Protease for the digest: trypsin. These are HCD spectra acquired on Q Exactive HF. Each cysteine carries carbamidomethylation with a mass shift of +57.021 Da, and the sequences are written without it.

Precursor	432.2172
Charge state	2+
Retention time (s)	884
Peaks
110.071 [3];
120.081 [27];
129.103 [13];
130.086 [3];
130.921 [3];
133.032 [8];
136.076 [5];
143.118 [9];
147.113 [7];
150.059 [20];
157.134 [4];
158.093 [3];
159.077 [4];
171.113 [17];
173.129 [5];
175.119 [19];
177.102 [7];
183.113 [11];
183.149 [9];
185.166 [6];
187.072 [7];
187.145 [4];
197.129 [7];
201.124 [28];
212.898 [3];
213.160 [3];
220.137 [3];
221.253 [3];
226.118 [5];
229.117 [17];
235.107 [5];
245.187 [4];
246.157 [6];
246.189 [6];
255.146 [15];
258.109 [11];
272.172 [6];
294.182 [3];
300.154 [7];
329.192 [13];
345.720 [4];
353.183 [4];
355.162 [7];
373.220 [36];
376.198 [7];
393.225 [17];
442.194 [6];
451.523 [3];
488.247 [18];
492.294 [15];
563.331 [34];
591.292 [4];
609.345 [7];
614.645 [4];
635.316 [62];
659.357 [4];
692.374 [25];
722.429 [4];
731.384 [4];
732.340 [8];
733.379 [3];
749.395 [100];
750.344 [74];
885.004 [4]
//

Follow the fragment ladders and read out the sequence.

For the precursor at m/z 432.2172 in charge state 2+, the neutral mass is 862.420 Da.

y fragments, read from the C-terminus, starting with one water and one proton (19.018):
y1 175.119: +156.101 = R
y2 272.172: +97.053 = P
y3 373.220: +101.048 = T
y4 488.247: +115.027 = D
y5 635.316: +147.069 = F
y6 750.344: +115.028 = D
Subtracting the last y ion from MH+: 113.08 = L/I

The peptide that matches is IDFDTPR, with a calculated mass of 862.418 Da. The steps do not tell L from I, so the letters chosen there are not shown by the ladders.

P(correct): 99%
Fragment annotation: Imm-F 120.08, y1-NH3 158.09, y1 175.12, a2 201.12, b2 229.12, y2-NH3 255.15, y2 272.17, y3 373.22, y4 488.25, y5 635.32, y6 750.34